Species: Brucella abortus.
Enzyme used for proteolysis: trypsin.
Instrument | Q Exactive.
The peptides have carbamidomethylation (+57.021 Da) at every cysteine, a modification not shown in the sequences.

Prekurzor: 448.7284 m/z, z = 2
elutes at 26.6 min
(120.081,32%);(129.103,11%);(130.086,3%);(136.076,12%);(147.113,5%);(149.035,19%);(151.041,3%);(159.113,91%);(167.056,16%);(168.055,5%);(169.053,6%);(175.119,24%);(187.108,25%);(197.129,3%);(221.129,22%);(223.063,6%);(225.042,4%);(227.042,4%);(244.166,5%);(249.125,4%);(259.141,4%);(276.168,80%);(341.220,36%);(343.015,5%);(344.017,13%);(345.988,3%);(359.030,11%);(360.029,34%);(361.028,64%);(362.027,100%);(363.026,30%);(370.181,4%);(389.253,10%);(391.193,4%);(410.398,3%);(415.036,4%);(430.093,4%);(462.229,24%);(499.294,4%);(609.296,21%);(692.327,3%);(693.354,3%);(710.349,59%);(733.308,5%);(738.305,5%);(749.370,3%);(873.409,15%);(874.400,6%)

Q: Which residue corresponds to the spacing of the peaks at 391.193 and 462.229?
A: The gap equals 71.036 and corresponds to alanine (A), which has a residue mass of 71.037.

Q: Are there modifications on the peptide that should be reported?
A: Negative.

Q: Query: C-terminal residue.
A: Residue: arginine (R).

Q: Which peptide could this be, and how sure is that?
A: SVTFADTR
Confidence in the match: 99%

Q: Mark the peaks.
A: imm(F) at 120.081, a2 at 159.113, y1 at 175.119, b2 at 187.108, int TF-28 at 221.129, int TF at 249.125, y2-17 at 259.141, y2 at 276.168, y3 at 391.193, y4 at 462.229, y5 at 609.296, y6-18 at 692.327, y6 at 710.349

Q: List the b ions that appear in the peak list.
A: b2.

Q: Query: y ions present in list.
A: y1, y2, y3, y4, y5 and y6.